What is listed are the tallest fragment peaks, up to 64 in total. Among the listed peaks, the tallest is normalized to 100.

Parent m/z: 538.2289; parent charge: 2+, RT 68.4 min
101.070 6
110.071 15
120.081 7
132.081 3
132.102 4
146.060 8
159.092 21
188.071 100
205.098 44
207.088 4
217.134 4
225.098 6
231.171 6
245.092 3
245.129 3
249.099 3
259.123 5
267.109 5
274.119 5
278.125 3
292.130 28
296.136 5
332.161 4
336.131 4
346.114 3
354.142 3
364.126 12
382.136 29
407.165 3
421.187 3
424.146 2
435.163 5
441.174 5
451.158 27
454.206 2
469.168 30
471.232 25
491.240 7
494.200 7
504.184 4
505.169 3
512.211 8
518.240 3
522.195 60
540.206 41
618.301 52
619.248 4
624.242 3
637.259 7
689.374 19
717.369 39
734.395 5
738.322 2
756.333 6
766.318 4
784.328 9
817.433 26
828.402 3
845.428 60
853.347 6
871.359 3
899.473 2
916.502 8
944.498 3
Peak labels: imm(H) = 110.071, imm(F) = 120.081, imm(W) = 159.092, y1 = 205.098, internal HS-H2O = 207.088, internal PF-CO = 217.134, internal HS = 225.098, internal PF = 245.129, internal EH-H2O = 249.099, internal EH = 267.109, y2-H2O = 274.119, internal HSA-H2O = 278.125, y2 = 292.130, internal HSA = 296.136, internal PFS = 332.161, a3 = 354.142, b3-H2O = 364.126, b3 = 382.136, y3-H2O = 421.187, a4 = 441.174, b4-H2O = 451.158, b4 = 469.168, a5 = 512.211, y4-H2O = 518.240, b5-H2O = 522.195, b5 = 540.206, b6-H2O = 619.248, b6 = 637.259, a7 = 756.333, b7-H2O = 766.318, b7 = 784.328, b8-H2O = 853.347, b8 = 871.359
Ranking:
1) DEHSAPFSW | very high, 99%
PTMs: none | Chemical formula: C49H62N12O16 | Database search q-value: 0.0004 | Protein: Uncharacterized protein C1orf198 (C1orf198, Q9H425) | Location: 117-125 | Measured neutral mass: 1074.443 Da | Order taken from the database: D1-H3
Probable second peptide in the scan: RQADFVQVL, charge 2, m/z 538.30; its peaks: y1 = 132.102, y2 = 231.171, b4 = 471.232, b5 = 618.301, b6 = 717.369, b7 = 845.428, b8 = 944.498

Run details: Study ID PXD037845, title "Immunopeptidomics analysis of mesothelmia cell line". Taxon: Homo sapiens. The peptides under study were measured in the absence of a protease digestion step. Instrument used: Orbitrap Fusion.